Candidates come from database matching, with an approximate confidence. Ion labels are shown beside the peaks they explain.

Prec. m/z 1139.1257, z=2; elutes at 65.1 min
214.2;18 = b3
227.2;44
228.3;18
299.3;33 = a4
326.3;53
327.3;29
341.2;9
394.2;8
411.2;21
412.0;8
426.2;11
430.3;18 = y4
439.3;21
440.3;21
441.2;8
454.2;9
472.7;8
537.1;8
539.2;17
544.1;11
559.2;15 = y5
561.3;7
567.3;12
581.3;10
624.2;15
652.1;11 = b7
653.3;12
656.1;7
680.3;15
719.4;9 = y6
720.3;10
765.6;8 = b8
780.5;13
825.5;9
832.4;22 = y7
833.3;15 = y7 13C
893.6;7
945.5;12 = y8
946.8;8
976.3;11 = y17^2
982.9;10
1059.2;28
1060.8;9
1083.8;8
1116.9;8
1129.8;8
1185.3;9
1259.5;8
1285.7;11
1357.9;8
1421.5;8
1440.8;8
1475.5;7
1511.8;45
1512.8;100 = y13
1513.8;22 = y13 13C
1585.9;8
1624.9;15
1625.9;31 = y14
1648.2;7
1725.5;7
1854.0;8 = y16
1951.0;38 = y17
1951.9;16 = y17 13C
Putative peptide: VGGIPEVLPEN[+0.9840]LIILC[+57.0215]EPSVK (confidence 0.60)
Precursor neutral mass: 2276.237 Da

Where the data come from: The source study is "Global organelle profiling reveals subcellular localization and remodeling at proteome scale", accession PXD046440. The study covers Homo sapiens and Human coronavirus OC43. The study maps the subcellular location of human proteins by immuno-capture of organelles and subcellular structures from HEK293 cells carrying CRISPR-introduced endogenous tags, followed by mass spectrometry. It also profiles how protein localization changes after infection with coronavirus OC43. A centrifugation-based nuclear/organelle/cytosol fractionation complements the immunoprecipitations. Protease used: trypsin. The spectra come from Orbitrap Fusion Lumos, and fragmentation was by HCD. Low-resolution MS/MS; allow 0.5 m/z on fragment masses.